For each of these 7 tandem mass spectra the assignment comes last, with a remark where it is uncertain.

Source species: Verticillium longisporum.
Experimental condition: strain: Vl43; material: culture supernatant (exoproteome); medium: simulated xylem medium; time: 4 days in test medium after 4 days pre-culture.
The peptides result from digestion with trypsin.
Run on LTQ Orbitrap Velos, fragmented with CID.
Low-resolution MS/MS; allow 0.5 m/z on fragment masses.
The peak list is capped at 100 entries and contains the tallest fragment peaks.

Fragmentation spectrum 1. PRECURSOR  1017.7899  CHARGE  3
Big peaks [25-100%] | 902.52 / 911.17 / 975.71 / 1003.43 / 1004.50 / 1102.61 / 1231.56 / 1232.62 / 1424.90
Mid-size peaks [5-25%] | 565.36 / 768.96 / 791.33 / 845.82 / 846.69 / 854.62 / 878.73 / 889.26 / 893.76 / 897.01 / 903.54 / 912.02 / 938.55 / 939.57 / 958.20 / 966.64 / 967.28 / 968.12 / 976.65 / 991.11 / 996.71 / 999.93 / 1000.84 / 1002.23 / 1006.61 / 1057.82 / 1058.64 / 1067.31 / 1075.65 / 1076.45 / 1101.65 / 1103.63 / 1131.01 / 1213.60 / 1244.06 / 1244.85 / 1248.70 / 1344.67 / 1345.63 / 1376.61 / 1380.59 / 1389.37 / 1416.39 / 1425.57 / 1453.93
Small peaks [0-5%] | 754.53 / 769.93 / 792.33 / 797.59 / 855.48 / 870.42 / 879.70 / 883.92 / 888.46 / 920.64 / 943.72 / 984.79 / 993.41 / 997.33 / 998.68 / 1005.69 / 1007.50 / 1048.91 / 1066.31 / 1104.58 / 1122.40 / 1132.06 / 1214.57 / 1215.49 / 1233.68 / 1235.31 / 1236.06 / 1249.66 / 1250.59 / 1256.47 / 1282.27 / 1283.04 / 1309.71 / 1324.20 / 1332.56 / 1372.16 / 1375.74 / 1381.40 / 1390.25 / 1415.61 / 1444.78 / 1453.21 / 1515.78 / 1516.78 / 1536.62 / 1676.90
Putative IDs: no confident match

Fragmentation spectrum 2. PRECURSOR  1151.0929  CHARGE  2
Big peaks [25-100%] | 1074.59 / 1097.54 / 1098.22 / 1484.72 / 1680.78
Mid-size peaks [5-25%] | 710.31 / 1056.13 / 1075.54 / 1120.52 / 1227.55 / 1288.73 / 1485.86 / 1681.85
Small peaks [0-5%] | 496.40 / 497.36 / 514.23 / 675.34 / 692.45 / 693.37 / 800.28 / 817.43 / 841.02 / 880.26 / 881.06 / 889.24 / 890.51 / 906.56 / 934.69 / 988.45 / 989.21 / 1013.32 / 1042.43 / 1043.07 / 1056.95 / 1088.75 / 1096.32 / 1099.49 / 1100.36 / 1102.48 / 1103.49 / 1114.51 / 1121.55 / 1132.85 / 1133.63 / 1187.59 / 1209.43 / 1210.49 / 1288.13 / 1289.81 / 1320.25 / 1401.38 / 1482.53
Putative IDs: unknown

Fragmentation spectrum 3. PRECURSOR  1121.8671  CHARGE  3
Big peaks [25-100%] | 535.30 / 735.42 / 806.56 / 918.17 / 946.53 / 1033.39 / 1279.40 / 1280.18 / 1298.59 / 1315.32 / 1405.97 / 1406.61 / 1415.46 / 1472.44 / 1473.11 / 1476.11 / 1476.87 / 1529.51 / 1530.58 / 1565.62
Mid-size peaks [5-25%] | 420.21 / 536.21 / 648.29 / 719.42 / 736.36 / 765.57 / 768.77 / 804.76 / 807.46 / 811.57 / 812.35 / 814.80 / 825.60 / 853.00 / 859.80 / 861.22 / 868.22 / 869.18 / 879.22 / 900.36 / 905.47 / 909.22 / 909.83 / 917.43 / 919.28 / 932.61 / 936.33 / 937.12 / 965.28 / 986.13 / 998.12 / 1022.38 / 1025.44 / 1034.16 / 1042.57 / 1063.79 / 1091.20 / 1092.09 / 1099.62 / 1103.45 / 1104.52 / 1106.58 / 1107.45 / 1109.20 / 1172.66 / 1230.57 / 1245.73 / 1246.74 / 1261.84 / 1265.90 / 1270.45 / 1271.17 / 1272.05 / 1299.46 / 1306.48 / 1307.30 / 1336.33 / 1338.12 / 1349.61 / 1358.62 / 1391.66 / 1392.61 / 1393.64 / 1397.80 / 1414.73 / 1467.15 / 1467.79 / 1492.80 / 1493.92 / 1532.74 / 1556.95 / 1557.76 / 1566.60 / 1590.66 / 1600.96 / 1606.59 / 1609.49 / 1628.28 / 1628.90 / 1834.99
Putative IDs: {"LADLPAGAIASHEFVNEVGC[Propionamide]YDDVASIDWSK": "fairly confident"}
Chemical formula: C149H223N37O50S
Monoisotopic mass: 3362.5765 Da
Intensity explained: 61%
Assignments: 420.21 (y3); 535.30 (y4); 648.29 (y5); 735.42 (y6); 806.56 (y7); 905.47 (y8); 1298.59 (y11); 1529.51 (y13); 765.57 (y13^2+); 1628.90 (y14); 936.33 (y16^2+); 986.13 (y17^2+); 1272.05 (y22^2+); 1392.61 (y25^2+); 1476.11 (y27^2+); 1532.74 (y28^2+); 1022.38 (y28^3+); 1492.80 (b15); 1834.99 (b18); 918.17 (b18^2+); 946.53 (b19^2+); 1033.39 (b20^2+); 1172.66 (b22^2+); 1279.40 (b24^2+); 1315.32 (b25^2+); 1358.62 (b26^2+); 1415.46 (b27^2+); 1473.11 (b28^2+); 1565.62 (b29^2+); 1609.49 (b30^2+); 1099.62 (b12-H2O); 909.22 (b18-H2O^2+); 1349.61 (b26-H2O^2+); 1556.95 (b29-H2O^2+); 536.21 (y4 isotope); 736.36 (y6 isotope); 807.46 (y7 isotope); 1299.46 (y11 isotope); 1493.92 (b15 isotope); 1530.58 (y13 isotope)

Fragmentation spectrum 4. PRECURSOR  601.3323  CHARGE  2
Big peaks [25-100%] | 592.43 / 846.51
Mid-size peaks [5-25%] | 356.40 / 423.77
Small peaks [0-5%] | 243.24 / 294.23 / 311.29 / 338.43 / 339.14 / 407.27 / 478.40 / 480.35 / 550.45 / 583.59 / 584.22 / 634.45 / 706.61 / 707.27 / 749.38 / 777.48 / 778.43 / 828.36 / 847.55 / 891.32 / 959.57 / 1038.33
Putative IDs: {"QNLPN[Deamidated]GVAIFK": "confident"}
Chemical formula: C55H88N14O16
Monoisotopic mass: 1200.6503 Da
Intensity explained: 91%
Assignments: 294.23 (y2); 407.27 (y3); 478.40 (y4); 634.45 (y6); 846.51 (y8); 423.77 (y8^2+); 959.57 (y9); 243.24 (b2); 356.40 (b3); 339.14 (b3-NH3); 707.27 (b7-NH3); 777.48 (b8-H2O); 778.43 (b8-NH3); 592.43 (prec-H2O^2+); 847.55 (y8 isotope)

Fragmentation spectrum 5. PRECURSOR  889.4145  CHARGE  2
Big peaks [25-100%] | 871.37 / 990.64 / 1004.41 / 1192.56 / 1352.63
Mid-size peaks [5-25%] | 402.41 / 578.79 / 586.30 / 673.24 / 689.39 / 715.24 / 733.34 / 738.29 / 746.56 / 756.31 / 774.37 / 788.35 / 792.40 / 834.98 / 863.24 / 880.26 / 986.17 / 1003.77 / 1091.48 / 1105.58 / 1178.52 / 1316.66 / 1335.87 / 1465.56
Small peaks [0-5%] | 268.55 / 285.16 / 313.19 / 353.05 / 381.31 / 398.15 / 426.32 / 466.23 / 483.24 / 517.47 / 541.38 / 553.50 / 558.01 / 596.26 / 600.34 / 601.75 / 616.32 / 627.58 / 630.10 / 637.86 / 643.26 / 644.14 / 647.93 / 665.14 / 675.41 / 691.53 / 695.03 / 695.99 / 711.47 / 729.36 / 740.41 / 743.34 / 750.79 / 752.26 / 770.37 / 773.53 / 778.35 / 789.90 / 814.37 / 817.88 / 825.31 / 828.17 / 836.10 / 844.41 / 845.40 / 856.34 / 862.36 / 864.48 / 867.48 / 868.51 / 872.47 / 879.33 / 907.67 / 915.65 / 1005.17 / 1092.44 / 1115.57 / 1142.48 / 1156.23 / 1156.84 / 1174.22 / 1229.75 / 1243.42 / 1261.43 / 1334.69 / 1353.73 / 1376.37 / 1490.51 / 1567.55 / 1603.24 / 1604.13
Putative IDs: {"AGALIC[Carbamidomethyl]STPDTC[Propionamide]DNIR": "fairly confident"}
Chemical formula: C71H120N22O27S2
Monoisotopic mass: 1776.8135 Da
Intensity explained: 52%
Assignments: 402.41 (y3); 517.47 (y4); 792.40 (y6); 1004.41 (y8); 1105.58 (y9); 1192.56 (y10); 1352.63 (y11); 1465.56 (y12); 733.34 (y12^2+); 313.19 (b4); 426.32 (b5); 586.30 (b6); 774.37 (b8); 871.37 (b9); 1490.51 (b14); 1334.69 (y11-H2O); 756.31 (b8-H2O); 285.16 (a4); 872.47 (b9 isotope); 1353.73 (y11 isotope)

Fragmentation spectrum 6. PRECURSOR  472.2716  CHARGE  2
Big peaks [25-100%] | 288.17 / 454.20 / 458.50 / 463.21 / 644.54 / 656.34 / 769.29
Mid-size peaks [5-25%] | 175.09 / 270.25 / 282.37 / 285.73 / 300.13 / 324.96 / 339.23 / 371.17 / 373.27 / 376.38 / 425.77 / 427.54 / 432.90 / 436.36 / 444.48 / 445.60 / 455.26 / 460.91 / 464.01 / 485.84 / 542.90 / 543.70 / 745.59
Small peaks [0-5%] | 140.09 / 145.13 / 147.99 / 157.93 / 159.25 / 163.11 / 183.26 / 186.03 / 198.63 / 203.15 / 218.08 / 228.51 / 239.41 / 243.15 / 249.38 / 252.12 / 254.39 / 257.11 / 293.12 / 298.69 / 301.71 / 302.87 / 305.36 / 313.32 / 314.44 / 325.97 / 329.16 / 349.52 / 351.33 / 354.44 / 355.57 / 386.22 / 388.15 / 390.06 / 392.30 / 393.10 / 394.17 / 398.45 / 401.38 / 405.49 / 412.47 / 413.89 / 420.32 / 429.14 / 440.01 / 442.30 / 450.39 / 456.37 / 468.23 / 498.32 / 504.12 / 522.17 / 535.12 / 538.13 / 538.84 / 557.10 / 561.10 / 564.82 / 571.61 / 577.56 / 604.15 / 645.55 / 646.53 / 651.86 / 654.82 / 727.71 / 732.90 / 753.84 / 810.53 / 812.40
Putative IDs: {"[Formyl]-GITWGLIR": "fairly confident"}
Chemical formula: C44H70N12O11
Monoisotopic mass: 942.5287 Da
Intensity explained: 50%
Assignments: 175.09 (y1); 288.17 (y2); 401.38 (y3); 458.50 (y4); 644.54 (y5); 745.59 (y6); 373.27 (y6^2+); 300.13 (b3); 656.34 (b6); 769.29 (b7); 270.25 (y2-H2O); 282.37 (b3-H2O); 463.21 (prec-H2O^2+); 645.55 (y5 isotope)

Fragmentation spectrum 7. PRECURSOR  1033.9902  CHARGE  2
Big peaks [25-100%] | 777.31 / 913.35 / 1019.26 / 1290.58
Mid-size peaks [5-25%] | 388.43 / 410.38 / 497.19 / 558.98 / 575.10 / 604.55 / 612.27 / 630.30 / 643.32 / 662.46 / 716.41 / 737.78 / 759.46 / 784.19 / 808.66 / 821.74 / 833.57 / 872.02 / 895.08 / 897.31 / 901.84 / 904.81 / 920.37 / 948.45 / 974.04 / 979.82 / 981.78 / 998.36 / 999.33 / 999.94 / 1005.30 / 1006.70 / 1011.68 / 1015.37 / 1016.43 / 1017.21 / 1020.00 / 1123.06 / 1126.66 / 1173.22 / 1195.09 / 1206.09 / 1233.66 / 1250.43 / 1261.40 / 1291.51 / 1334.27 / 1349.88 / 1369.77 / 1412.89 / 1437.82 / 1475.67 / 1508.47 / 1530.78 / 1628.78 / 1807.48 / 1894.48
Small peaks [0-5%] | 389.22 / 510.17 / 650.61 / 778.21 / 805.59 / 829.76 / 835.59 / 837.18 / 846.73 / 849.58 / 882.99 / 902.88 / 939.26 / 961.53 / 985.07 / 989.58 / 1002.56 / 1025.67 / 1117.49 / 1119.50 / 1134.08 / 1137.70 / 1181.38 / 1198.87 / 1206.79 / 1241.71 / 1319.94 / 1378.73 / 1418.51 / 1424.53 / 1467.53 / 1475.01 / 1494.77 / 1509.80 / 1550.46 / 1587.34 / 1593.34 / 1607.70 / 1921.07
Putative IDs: {"DSAWVAFPSSADPE[Methyl]GFEIK": "fairly confident"}
Chemical formula: C95H135N21O31
Monoisotopic mass: 2065.9633 Da
Intensity explained: 35%
Assignments: 833.57 (y7); 948.45 (y8); 1019.26 (y9); 1290.58 (y12); 1437.82 (y13); 1607.70 (y15); 630.30 (b6); 777.31 (b7); 961.53 (b9); 1119.50 (b11); 1002.56 (y9-NH3); 612.27 (b6-H2O); 759.46 (b7-H2O); 778.21 (b7 isotope); 1291.51 (y12 isotope)